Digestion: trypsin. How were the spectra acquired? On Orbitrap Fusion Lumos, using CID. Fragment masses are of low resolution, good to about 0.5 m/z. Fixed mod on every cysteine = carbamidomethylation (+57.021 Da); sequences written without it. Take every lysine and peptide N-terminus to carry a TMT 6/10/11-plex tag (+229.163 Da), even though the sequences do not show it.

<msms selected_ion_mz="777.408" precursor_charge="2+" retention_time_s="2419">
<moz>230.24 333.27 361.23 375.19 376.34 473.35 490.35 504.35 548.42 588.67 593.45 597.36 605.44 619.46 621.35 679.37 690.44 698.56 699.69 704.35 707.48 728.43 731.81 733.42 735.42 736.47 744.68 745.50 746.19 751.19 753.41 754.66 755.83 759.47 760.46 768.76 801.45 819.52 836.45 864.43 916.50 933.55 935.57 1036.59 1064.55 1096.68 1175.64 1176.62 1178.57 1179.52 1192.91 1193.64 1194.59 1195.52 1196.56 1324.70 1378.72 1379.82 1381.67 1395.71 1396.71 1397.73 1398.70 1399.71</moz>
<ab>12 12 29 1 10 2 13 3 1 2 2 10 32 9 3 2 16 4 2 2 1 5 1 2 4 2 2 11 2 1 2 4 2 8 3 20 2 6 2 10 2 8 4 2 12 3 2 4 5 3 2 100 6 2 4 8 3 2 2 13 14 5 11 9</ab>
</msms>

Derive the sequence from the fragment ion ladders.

The precursor ion at m/z 777.408 carries charge 2+, so its neutral mass is 1552.801 Da.

The y series is read from the C-terminus and starts from water plus a proton (19.018):
y1 376.34: +357.32 = K(+229.16)
y2 490.35: +114.01 = N
y3 619.46: +129.11 = E
y4 690.44: +70.98 = A
y5 819.52: +129.08 = E
y6 933.55: +114.03 = N
y7 1096.68: +163.13 = Y
y8 1193.64: +96.96 = P
Taking the last y ion from MH+ leaves 360.17 = M with the terminal +229.16

Starting from a proton (1.007), the b series reads from the N-terminus:
b1 361.23: +360.22 = M with the terminal +229.16
b3 621.35: +260.12 = tentatively E + M, or F + L/I, or L/I + M(+15.99), or P + Y, order unknown
b4 735.42: +114.07 = N
b5 864.43: +129.01 = E
b6 935.57: +71.14 = A
b7 1064.55: +128.98 = E
b8 1178.57: +114.02 = N
Between the last b ion and the whole peptide (MH+ - H2O): 357.23 = K(+229.16)

Match: MPYNEAENK, calculated mass 1552.796 Da.

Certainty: very high, 99%
Identified fragments: 333.27 -> a(1); 361.23 -> b(1); 376.34 -> y(1); 490.35 -> y(2); 593.45 -> a(3); 597.36 -> y(8)++; 619.46 -> y(3); 621.35 -> b(3); 690.44 -> y(4); 735.42 -> b(4); 736.47 -> b(4) iso1; 768.76 -> parent-H2O++; 801.45 -> y(5)-H2O; 819.52 -> y(5); 836.45 -> a(5); 864.43 -> b(5); 933.55 -> y(6); 935.57 -> b(6); 1064.55 -> b(7); 1096.68 -> y(7); 1175.64 -> y(8)-H2O; 1176.62 -> y(8)-NH3; 1178.57 -> b(8); 1179.52 -> b(8) iso1; 1193.64 -> y(8); 1194.59 -> y(8) iso1